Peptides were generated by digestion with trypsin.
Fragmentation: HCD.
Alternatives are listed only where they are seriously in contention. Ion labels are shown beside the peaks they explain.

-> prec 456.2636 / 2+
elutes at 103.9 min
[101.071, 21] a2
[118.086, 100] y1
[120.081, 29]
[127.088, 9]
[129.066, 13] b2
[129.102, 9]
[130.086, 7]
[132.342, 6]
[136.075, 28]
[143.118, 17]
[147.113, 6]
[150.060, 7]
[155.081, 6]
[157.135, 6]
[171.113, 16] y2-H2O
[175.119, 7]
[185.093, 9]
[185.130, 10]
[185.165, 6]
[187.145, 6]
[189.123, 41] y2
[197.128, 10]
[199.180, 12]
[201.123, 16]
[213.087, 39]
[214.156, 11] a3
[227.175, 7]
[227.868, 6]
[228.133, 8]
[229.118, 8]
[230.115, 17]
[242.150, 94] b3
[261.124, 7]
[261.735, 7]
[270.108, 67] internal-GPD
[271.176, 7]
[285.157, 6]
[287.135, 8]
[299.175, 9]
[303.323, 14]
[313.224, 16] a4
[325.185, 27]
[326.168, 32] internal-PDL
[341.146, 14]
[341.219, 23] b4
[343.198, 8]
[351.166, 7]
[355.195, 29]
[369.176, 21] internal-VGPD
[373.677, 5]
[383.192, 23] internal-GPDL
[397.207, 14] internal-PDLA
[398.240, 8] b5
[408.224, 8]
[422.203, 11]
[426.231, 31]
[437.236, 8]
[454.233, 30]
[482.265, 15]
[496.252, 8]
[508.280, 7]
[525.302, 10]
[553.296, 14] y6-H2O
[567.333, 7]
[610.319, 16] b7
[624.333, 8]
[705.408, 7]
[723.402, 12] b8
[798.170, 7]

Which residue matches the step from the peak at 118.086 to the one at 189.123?
The gap is 71.037, which matches alanine (A), residue mass 71.037.

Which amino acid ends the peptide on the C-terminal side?
It is valine (V).

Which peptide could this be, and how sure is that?
- GAIVGPDLAV (99%)

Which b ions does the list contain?
b2, b3, b4, b5, b7 and b8.

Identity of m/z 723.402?
Assignment for m/z 723.402: b8, i.e. the first 8 residues (GAIVGPDL), charge 1+.

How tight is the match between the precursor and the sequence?
Using the theoretical m/z of 456.2635, one obtains an error of +0.3 ppm.

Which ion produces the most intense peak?
Peak m/z 118.086 -> y1: the last residue (V), charge 1+.